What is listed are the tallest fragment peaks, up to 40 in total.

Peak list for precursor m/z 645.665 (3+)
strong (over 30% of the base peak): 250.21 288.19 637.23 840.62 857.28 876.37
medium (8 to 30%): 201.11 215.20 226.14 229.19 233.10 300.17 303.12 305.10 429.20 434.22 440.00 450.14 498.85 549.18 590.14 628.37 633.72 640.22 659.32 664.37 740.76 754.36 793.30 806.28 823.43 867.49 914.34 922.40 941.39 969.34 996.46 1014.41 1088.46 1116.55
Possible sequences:
1. RIGLLSGGC[+57.0215]VEEDVFQR 0.99
Modified residues: carbamidomethylation on C9 | Chemical formula: C82H135N25O27S | Intensity explained: 17% | Bonds covered: 9 of 16 | Observed mass: 1933.973 Da | Residues the ladder does not order: R1-S6, Q16-R17
Peak assignments: y7 = 922.40, y3 = 450.14, b9 = 914.34, y6 = 793.30, y2 = 303.12, y4 = 549.18, b8 = 754.36, b6 = 640.22, y5 = 664.37

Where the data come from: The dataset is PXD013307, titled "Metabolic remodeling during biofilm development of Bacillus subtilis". Organism(s): Bacillus subtilis subsp. subtilis NCIB 3610 = ATCC 6051 = DSM 10. Experimental condition: strain: NCIB 3610; material: pellicle biofilm cells; time: 28 h. The enzyme used for digestion was trypsin. Spectra were acquired by HCD fragmentation. Expect fragment mass errors of up to 0.5 m/z.